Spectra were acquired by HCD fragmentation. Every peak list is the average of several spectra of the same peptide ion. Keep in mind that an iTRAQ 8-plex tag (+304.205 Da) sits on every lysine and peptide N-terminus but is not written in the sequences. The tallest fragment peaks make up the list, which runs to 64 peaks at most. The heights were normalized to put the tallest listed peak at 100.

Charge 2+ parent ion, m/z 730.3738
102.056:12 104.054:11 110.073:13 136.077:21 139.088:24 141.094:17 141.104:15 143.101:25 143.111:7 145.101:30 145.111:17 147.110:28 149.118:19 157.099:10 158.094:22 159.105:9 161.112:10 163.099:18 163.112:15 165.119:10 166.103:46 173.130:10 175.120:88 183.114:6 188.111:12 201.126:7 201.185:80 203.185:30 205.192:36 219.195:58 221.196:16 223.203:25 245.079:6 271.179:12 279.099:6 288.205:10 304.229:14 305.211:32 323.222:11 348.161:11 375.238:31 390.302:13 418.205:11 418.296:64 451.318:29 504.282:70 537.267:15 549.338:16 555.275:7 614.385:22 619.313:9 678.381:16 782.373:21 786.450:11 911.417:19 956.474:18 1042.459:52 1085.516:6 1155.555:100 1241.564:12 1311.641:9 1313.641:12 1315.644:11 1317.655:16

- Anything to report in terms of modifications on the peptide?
  Modifications to report: none.

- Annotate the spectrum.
  175.120 [y1+ +R], 288.205 [y2+ +L], 375.238 [y3+ +S], 504.282 [y4+ +E], 619.313 [y5+ +D], 782.373 [y6+ +Y], 911.417 [y7+ +E], 1042.459 [y8+ +M], 418.296 [b1+ +L], 549.338 [b2+ +M], 678.381 [b3+ +E], 956.474 [b5+ +YD], 1085.516 [b6+ +E], 158.094 [y1-NH3+], 271.179 [y2-NH3+], 390.302 [a1+], 102.056 [imm. E], 104.054 [imm. M], 136.077 [imm. Y], 305.211 [intact tag]

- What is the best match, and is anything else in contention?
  {"LMEYDESLR": "99%"}